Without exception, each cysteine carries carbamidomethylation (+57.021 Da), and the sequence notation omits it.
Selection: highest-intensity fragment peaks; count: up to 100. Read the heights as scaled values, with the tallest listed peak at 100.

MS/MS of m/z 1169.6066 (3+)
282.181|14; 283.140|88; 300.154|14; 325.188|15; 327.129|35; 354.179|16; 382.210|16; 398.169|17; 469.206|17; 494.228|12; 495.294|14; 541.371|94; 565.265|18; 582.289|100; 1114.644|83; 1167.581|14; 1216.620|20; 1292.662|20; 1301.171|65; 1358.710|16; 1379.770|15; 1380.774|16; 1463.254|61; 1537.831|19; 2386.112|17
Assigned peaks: 282.181 = internal-PAL; 283.140 = internal-PNA; 300.154 = b(3); 325.188 = internal-PNI; 327.129 = internal-DPN; 382.210 = internal-PNIG; 398.169 = internal-DPNA; 494.228 = b(5)-NH3; 495.294 = internal-PNIGI; 541.371 = y(5); 565.265 = b(6)-NH3; 582.289 = b(6); 1114.644 = y(10); 1292.662 = y(24)-NH3²⁺; 1301.171 = y(24)²⁺; 1379.770 = y(12); 1380.774 = y(12) 13C; 1463.254 = y(27)²⁺; 1537.831 = y(14)
Possible peptides: {"ALDPNAPNIGIVSAYNDMLSAHQPLEAYPALIK": "toss-up, 60%"}
Neutral mass: 3505.798 Da

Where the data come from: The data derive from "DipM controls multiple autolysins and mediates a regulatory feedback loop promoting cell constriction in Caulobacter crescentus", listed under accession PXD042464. Species sampled: Caulobacter vibrioides. Conditions of this sample: strain: NA1000 derivative; material: cells; extract: anti-FLAG co-immunoprecipitation after formaldehyde crosslinking. Proteolytic enzyme: trypsin. The fragmentation method was HCD, and the measurements were made on Q Exactive Plus.